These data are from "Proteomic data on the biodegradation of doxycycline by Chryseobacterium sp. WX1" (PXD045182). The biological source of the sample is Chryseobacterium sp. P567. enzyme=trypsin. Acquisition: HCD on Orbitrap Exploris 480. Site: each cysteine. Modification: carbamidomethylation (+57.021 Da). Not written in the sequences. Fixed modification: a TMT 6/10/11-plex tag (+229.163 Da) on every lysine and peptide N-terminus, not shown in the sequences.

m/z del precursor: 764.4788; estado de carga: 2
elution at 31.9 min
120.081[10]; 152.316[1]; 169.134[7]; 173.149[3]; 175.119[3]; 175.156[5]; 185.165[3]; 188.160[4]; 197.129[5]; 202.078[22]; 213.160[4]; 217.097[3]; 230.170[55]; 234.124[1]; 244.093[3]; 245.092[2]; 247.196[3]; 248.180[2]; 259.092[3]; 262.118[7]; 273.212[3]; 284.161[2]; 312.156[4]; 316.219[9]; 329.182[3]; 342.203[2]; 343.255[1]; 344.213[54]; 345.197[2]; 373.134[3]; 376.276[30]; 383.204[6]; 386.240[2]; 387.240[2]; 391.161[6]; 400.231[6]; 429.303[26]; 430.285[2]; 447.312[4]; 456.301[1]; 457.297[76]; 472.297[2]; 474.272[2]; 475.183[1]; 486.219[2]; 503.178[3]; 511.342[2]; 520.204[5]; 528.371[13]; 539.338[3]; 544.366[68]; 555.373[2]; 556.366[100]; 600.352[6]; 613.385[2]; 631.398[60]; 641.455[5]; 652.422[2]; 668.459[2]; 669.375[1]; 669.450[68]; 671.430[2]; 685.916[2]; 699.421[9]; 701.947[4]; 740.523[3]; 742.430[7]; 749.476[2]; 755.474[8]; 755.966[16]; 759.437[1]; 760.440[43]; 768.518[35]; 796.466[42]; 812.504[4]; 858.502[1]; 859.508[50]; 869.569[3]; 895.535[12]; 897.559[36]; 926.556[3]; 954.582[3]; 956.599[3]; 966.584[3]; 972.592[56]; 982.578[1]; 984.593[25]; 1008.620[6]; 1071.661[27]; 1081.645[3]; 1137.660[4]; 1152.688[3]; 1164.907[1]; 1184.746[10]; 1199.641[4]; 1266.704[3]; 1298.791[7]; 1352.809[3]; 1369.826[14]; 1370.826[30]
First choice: NLVIVESPAK, 0.99
Mods: only the fixed ones
Elemental formula: C64[13C]8H124N14[15N]2O19
Calculated monoisotopic mass: 1526.9438 Da
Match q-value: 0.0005
Order taken from the database: none
Annotation: 376.276 (y1), 447.312 (y2), 544.366 (y3), 631.398 (y4), 760.440 (y5), 859.508 (y6), 972.592 (y7), 1071.661 (y8), 1184.746 (y9), 344.213 (b1), 457.297 (b2), 556.366 (b3), 669.450 (b4), 768.518 (b5), 897.559 (b6), 984.593 (b7), 1081.645 (b8), 1152.688 (b9), 430.285 (y2-NH3), 613.385 (y4-H2O), 742.430 (y5-H2O), 954.582 (y7-H2O), 539.338 (b3-NH3), 652.422 (b4-NH3), 966.584 (b7-H2O), 316.219 (a1), 429.303 (a2), 528.371 (a3), 641.455 (a4), 740.523 (a5), 869.569 (a6), 956.599 (a7), 755.474 (p-H2O++), 755.966 (p-NH3++), 185.165 (internal LV-CO), 213.160 (internal LV), 342.203 (internal IVE), 230.170 (tag ion)